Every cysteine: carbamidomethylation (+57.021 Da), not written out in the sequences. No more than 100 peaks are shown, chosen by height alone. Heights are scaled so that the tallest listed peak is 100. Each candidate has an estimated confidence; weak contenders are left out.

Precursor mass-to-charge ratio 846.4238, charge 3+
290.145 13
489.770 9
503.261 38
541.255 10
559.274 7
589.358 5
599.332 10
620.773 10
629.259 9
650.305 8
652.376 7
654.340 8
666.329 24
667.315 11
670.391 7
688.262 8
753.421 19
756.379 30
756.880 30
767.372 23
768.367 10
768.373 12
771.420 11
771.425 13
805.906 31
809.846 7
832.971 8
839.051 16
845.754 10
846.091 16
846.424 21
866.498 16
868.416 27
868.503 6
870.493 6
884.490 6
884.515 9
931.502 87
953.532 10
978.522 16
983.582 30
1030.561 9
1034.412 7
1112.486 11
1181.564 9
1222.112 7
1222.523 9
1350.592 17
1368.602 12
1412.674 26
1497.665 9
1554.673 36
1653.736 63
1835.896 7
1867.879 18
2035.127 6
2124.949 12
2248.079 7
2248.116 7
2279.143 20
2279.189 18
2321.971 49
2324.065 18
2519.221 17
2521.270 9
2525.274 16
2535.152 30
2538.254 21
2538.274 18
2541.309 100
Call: VLSLDAATIVGEQQDETTYNVDR
Probability correct: 0.99
Elemental formula: C107H173N29O42; Error: +8.0 ppm; Share of listed intensity explained: 38%; Backbone bonds with an ion: 15 of 22; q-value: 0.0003
Peak labels: 290.145 [y(2)] | 503.261 [y(4)] | 599.332 [b(6)] | 620.773 [y(10)²⁺] | 652.376 [b(7)-H2O] | 666.329 [y(5)] | 670.391 [b(7)] | 753.421 [b(8)-H2O] | 767.372 [y(6)] | 768.373 [y(6) 13C] | 771.425 [b(8)] | 846.424 [precursor³⁺] | 866.498 [b(9)-H2O] | 868.416 [y(7)] | 884.515 [b(9)] | 983.582 [b(10)] | 1112.486 [y(9)] | 1222.523 [y(10)-H2O] | 1350.592 [y(11)-H2O] | 1368.602 [y(11)] | 1497.665 [y(12)] | 1554.673 [y(13)] | 1653.736 [y(14)] | 1867.879 [y(16)] | 2124.949 [y(19)] | 2248.116 [b(21)]

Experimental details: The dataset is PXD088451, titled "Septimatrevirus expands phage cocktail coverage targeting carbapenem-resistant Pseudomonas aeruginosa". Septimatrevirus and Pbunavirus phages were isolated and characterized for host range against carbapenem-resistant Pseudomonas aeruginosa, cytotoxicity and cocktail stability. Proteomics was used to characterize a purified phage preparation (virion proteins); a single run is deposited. Peptides were generated by digestion with trypsin. Acquisition instrument: timsTOF HT.